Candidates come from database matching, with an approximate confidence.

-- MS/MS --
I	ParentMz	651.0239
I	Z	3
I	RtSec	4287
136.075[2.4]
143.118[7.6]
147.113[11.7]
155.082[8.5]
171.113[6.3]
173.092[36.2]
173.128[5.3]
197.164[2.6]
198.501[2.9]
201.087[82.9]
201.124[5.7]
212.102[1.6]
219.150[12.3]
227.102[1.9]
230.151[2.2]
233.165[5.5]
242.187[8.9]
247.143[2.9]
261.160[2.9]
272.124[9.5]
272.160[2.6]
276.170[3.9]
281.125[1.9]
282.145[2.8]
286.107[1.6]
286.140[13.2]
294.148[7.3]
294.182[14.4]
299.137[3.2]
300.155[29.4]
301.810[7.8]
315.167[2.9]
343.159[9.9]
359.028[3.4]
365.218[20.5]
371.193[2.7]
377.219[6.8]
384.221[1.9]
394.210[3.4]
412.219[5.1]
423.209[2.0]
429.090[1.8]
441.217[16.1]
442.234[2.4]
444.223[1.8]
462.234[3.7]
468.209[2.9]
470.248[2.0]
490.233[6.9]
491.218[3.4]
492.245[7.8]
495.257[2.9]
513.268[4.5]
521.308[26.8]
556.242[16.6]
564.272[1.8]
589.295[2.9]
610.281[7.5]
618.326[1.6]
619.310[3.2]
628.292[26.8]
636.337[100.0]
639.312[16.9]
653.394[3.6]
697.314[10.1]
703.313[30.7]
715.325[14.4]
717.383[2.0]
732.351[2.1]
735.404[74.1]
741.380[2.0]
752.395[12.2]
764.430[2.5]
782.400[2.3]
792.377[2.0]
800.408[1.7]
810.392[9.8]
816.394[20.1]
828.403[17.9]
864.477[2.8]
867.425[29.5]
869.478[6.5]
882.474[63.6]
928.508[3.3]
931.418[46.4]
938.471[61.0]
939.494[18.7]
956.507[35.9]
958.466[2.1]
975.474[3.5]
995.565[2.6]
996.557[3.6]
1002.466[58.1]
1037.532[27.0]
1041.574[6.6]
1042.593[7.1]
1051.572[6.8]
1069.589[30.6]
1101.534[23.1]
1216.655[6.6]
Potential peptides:
1) KIPGGSLTDSLFVN(+0.98)GVAFK (confidence 99%)
Modified residues: deamidation on N14
Formula: C90H143N21O27
Monoisotopic mass: 1950.0462 Da
Error: +1.9 ppm
Intensity explained: 37%
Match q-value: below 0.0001
Protein: T-complex protein 1 subunit eta (SMACR_06061, A0A8S8ZLD2)
Measured neutral mass: 1950.050 Da
Stretches of unproven order: K1-I2, P3-L7, T8-D9, G15-V16
Marked peaks: 147.11 y1 | 212.10 internal PGG | 242.19 b2 | 261.16 y5²⁺ | 272.12 internal VN(+0.98)G | 276.17 y2-H2O | 294.18 y2 | 299.14 internal PGGS | 315.17 internal GGSL | 343.16 internal N(+0.98)GVA | 365.22 y3 | 371.19 internal VN(+0.98)GV | 412.22 internal PGGSL | 470.25 b10-NH3²⁺ | 513.27 internal PGGSLT | 521.31 y5 | 619.31 y6-NH3 | 636.34 y6 | 653.39 b7 | 735.40 y7 | 741.38 y14-NH3²⁺ | 869.48 b9 | 882.47 y8 | 928.51 a10 | 956.51 b10 | 995.57 y9 | 1051.57 b11-H2O | 1069.59 b11 | 1216.66 b12

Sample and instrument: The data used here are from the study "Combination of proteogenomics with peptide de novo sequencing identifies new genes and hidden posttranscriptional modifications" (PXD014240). The biological material was derived from Sordaria macrospora. Experimental condition: strain: R19027 (wild type); genotype: wild type; genome: PRJNA391581; material: mycelium; time: 7 days; medium: BMM liquid medium; method: trypsin digestion, pH 8. The digesting enzyme was trypsin.